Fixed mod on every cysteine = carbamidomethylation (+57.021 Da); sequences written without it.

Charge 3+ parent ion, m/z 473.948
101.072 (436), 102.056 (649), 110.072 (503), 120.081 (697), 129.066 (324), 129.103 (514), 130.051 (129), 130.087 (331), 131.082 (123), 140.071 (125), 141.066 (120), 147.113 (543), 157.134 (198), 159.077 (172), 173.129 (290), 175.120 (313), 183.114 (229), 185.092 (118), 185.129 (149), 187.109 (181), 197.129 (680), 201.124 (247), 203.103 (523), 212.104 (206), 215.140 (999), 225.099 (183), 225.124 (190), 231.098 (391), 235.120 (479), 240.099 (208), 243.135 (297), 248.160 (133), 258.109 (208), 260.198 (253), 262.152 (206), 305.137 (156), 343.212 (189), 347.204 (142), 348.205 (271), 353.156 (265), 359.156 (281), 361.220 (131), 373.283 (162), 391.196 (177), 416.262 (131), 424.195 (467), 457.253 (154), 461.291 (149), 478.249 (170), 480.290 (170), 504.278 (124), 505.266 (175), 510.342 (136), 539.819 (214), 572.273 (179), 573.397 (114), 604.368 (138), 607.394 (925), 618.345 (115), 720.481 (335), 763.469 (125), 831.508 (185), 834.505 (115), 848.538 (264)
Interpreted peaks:
147.11,y1
260.20,y2
373.28,y3
510.34,y4
607.39,y5
720.48,y6
848.54,y7
539.82,y9++
243.14,b2
129.10,y1-H2O
130.09,y1-NH3
831.51,y7-NH3
416.26,y7-NH3++
225.12,b2-H2O
102.06,a1
215.14,a2
348.21,int. LPH
359.16,int. TQ(+0.98)Q
461.29,int. LPHL
101.07,imm Q
110.07,imm H
Ranking:
#1 ELVTQ(+0.98)QLPHLLK (confidence 85%)
#2 ELVTQQLPHLLK picked at isotope +1 (confidence 10%)
Mods: deamidation on Q5 | Formula: C65H110N16O19 | Matched intensity: 44% | Backbone bonds with an ion: 9 of 11 | Taxon: Homo sapiens

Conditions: This sample is of Homo sapiens origin. Conditions of this sample: material: cells; extract: HLA class I bound peptides (immunoprecipitation); fraction: SCX fraction 2. Fragmented using HCD.